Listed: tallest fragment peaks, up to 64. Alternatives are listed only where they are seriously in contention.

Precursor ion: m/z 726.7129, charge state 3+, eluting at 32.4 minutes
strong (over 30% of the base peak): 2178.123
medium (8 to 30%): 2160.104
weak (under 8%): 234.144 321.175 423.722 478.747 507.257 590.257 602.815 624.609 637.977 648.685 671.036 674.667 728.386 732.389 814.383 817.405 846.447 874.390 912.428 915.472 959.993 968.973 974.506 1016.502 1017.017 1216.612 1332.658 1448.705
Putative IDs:
1) KLNYAEKDLEQNKPWSSK (confidence 0.90)
Modified residues: none
Error: +2.4 ppm
Cleavages seen: 8 of 17
Stretches of unproven order: K1-L2, N3-D8, L9-E10, N12-P14
Labelled peaks: y2 234.144 | y3 321.175 | y4 507.257 | y7 846.447 | y7^2 423.722 | y8 974.506 | y10 1216.612 | y16^2 968.973 | b10^2 602.815 | b11 1332.658 | b17^2 1016.502 | y8-18^2 478.747 | y17-17^2 1017.017 | prec 2178.123

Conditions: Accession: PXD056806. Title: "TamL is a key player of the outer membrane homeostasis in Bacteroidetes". This sample is of Flavobacterium johnsoniae origin. Sample conditions: medium: CYE medium. Enzymatic digestion was performed using trypsin. Data acquired on timsTOF Pro.